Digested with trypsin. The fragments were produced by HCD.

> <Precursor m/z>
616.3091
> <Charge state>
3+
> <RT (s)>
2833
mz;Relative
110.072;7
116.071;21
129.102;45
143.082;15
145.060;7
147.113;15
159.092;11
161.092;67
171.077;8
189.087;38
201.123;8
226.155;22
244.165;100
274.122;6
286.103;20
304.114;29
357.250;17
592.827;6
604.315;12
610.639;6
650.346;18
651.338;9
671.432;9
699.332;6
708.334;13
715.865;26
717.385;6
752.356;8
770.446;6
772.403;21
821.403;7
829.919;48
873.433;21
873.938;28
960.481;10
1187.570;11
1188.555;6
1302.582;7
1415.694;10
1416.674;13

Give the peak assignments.
147.11 y1 +K, 244.17 y2 +P, 357.25 y3 +L, 671.43 y5 +WK, 592.83 y9(2+), 650.35 y10(2+) +D, 715.87 y11(2+) +M, 772.40 y12(2+) +L, 829.92 y13(2+) +D, 873.43 y14(2+) +S, 189.09 b2 +TS, 304.11 b3 +D, 129.10 y1-H2O, 226.16 y2-H2O, 821.40 y13-NH3(2+), 171.08 b2-H2O, 286.10 b3-H2O, 161.09 a2, 610.64 parent-NH3(3+), 159.09 Imm-W, 873.94 y14(2+) isotope

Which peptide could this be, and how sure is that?
TSDLMDRNNEWKLPK
Estimated confidence: near certain
Lower-ranked matches: none in contention

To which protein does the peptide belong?
Transcription elongation factor SPT6 (SUPT6H, Q7KZ85), residues 1283 to 1297.

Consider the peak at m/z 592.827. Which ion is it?
The peak at m/z 592.827 is assigned to y9(2+), which represents the last 9 residues (RNNEWKLPK), charge 2+.

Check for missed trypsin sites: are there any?
Missed cleavages: 2; C-terminal to R7 and K12.